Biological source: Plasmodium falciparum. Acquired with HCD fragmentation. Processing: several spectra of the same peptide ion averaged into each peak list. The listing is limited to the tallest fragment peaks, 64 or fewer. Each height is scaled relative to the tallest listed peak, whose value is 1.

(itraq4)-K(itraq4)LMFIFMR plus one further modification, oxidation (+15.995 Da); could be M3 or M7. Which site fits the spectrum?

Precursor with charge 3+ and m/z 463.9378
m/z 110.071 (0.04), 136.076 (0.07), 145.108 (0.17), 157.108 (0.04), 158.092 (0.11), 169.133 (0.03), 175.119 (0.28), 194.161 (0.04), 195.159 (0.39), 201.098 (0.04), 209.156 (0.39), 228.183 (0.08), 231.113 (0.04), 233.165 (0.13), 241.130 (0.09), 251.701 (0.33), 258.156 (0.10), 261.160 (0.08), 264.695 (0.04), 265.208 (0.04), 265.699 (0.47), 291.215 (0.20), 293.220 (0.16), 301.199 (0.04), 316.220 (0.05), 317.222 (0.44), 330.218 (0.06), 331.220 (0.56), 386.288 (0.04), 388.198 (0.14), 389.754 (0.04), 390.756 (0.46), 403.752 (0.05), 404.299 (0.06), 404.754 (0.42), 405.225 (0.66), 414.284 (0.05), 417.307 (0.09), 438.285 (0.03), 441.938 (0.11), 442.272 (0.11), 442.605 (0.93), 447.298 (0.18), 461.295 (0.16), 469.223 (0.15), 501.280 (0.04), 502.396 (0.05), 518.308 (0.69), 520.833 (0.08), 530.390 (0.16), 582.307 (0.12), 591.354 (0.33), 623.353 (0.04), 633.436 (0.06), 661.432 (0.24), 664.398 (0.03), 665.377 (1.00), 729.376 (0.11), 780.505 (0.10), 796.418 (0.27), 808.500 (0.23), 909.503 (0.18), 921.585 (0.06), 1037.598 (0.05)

Compatible with b3++ at 331.220, b4++ at 404.754 and b3 at 661.432: M7. Not compatible: M3. The modification is on M7: (itraq4)-K(itraq4)LMFIFM(ox)R.

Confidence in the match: confident, 99%
Assigned peaks: 175.119 [y1] | 469.223 [y3] | 582.307 [y4] | 729.376 [y5] | 417.307 [b1] | 209.156 [b1++] | 530.390 [b2] | 265.699 [b2++] | 661.432 [b3] | 331.220 [b3++] | 808.500 [b4] | 404.754 [b4++] | 921.585 [b5] | 461.295 [b5++] | 157.108 [y1-H2O] | 158.092 [y1-NH3] | 258.156 [y2-CH4SO] | 405.225 [y3-CH4SO] | 518.308 [y4-CH4SO] | 665.377 [y5-CH4SO] | 796.418 [y6-CH4SO] | 909.503 [y7-CH4SO] | 502.396 [a2] | 633.436 [a3] | 780.505 [a4] | 442.605 [prec-CH4SO+++] | 145.108 [whole tag]